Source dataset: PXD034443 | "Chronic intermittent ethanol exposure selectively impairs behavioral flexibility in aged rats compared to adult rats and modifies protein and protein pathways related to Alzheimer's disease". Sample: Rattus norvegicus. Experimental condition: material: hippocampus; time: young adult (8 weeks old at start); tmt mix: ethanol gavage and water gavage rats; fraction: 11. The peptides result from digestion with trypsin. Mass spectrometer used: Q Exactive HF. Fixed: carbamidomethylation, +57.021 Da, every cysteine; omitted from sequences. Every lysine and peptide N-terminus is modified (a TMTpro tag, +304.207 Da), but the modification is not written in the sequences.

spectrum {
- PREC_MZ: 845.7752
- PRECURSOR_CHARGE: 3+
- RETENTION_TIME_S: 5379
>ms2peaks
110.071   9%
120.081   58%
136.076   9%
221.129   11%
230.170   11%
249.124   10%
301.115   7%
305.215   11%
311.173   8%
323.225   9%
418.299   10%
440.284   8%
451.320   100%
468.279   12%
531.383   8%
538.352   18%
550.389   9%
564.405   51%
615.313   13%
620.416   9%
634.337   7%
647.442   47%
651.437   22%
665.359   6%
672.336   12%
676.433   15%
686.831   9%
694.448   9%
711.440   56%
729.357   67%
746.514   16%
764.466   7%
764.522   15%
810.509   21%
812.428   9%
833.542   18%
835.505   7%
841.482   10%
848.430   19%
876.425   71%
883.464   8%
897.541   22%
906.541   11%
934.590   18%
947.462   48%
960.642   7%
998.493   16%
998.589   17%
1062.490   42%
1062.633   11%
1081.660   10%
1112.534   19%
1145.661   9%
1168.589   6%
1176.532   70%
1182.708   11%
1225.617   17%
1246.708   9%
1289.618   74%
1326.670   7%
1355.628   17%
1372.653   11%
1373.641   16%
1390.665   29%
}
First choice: YM(ox)GGFADNITFTSVM(ox)LK
P(correct): 99%
Matched intensity: 82%
Cleavages seen: 16 of 16
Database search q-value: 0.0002
Precursor neutral mass: 2534.304 Da
Stretches of unproven order: none
Peak annotations:
120.081	imm. F
136.076	imm. Y
221.129	int. TF-CO
249.124	int. TF
301.115	int. ADN
305.215	whole tag
440.284	a1
451.320	y1
468.279	b1
564.405	y2
615.313	b2
647.442	y3-CH4SO
665.359	b4-CH4SO
672.336	b3
711.440	y3
729.357	b4
746.514	y4-CH4SO
810.509	y4
812.428	b5-CH4SO
833.542	y5-CH4SO
848.430	a5
876.425	b5
883.464	b6-CH4SO
897.541	y5
934.590	y6-CH4SO
947.462	b6
998.493	b7-CH4SO
998.589	y6
1062.490	b7
1081.660	y7-CH4SO
1112.534	b8-CH4SO
1145.661	y7
1176.532	b8
1182.708	y8-CH4SO
1225.617	b9-CH4SO
1246.708	y8
1289.618	b9
1326.670	b10-CH4SO
1372.653	b10-H2O
1373.641	b10-NH3
1390.665	b10